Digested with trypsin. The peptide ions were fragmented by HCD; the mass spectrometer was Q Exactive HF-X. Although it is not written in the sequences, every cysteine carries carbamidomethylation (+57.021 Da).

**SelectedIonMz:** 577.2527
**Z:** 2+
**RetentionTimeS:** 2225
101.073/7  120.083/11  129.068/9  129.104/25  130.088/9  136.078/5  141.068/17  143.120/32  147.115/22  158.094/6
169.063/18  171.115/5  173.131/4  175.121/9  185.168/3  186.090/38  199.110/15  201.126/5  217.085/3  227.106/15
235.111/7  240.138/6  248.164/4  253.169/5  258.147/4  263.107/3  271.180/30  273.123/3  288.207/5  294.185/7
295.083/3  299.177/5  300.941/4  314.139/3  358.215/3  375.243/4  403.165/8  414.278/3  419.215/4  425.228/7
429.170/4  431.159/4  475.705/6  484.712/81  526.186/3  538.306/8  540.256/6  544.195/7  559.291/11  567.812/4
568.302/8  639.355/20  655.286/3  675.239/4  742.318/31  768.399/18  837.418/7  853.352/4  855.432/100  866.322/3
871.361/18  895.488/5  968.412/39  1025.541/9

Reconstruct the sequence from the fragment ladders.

With a charge of 2+, the precursor at m/z 577.2527 amounts to 1152.491 Da as a neutral molecule.

Stepping through the y ions from the C-terminus, beginning from water plus a proton (19.018):
y1 147.115: +128.097 = K
y2 294.185: +147.070 = F
y3 425.228: +131.043 = M
y4 540.256: +115.028 = D
y5 655.286: +115.030 = a gap consistent with D
y6 742.318: +87.032 = S
y7 871.361: +129.043 = E
y8 968.412: +97.051 = P
End of the y ladder to MH+: 185.09 = possibly A + N, or G + Q (order not shown)

Partial sequence: (185.09 Da)PES(115.030 Da)DMFK.

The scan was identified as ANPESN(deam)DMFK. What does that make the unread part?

185.09 = AN (calculated 185.080)
115.030 = N(deam) (calculated 115.027)
Calculated mass 1152.476 Da; observed 1152.491 Da.

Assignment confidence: almost certain
Fragment ions:
120.083	F immonium
129.104	y1-H2O
130.088	y1-NH3
147.115	y1
158.094	a2
169.063	b2-NH3
186.090	b2
294.185	y2
314.139	PES internal
425.228	y3
429.170	PESN(deam) internal
475.705	y8-H2O(2+)
484.712	y8(2+)
540.256	y4
544.195	PESN(deam)D internal
655.286	y5
675.239	PESN(deam)DM internal
742.318	y6
853.352	y7-H2O
871.361	y7
968.412	y8